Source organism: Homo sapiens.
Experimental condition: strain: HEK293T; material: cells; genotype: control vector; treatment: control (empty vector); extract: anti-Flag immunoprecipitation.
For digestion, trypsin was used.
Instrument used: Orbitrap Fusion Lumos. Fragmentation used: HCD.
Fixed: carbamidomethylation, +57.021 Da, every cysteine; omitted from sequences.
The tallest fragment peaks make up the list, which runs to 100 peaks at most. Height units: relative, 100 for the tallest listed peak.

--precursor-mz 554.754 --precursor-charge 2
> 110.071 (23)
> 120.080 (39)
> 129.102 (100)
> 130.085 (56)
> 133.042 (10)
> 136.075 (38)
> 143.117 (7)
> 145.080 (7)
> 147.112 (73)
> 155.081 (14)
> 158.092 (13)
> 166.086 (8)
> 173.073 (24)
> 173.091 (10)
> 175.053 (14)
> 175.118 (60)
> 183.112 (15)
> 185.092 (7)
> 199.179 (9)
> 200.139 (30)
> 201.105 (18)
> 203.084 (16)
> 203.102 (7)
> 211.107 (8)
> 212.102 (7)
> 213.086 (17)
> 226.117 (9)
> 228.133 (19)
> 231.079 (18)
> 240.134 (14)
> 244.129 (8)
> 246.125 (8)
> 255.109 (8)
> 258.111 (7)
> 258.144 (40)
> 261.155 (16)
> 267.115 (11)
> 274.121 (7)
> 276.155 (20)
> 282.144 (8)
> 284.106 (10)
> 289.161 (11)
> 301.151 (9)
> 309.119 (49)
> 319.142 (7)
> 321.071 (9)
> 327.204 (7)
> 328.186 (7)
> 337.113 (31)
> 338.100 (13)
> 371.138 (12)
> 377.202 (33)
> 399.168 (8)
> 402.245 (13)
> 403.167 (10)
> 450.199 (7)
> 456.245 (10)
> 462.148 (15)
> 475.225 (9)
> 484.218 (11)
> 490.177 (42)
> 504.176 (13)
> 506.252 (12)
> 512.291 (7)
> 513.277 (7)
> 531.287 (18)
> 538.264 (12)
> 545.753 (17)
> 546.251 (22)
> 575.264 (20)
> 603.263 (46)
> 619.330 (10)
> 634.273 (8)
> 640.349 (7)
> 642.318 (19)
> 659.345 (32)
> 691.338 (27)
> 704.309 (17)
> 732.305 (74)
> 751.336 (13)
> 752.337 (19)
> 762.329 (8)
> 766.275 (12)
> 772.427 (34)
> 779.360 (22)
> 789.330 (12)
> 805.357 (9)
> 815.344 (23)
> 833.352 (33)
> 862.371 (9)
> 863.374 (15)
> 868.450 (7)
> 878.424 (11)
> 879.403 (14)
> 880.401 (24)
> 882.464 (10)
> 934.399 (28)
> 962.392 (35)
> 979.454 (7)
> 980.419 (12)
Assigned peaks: 147.112 is y1, 276.155 is y2, 377.202 is y3, 619.330 is y5, 779.360 is y6, 878.424 is y7, 231.079 is b2, 490.177 is b4, 603.263 is b5, 732.305 is b6, 833.352 is b7, 962.392 is b8, 129.102 is y1-H2O, 130.085 is y1-NH3, 258.144 is y2-H2O, 762.329 is y6-NH3, 815.344 is b7-H2O, 203.084 is a2, 575.264 is a5, 704.309 is a6, 805.357 is a7, 934.399 is a8, 545.753 is precursor-H2O++, 403.167 is int(CLE), 133.042 is Imm-C(cam), 546.251 is precursor-H2O++ 13C
Interpretation: M[Oxidation]T[Dehydrated]VCLETEK
Match confidence: 90%
Not ruled out: n/a
Modifications: oxidation on M1 and dehydration on T2
Formula: C45H77N11O17S2
Monoisotopic mass: 1107.4940 Da
Backbone bonds with an ion: 7 of 8
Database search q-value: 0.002
From protein: Biliverdin reductase A (BLVRA, P53004)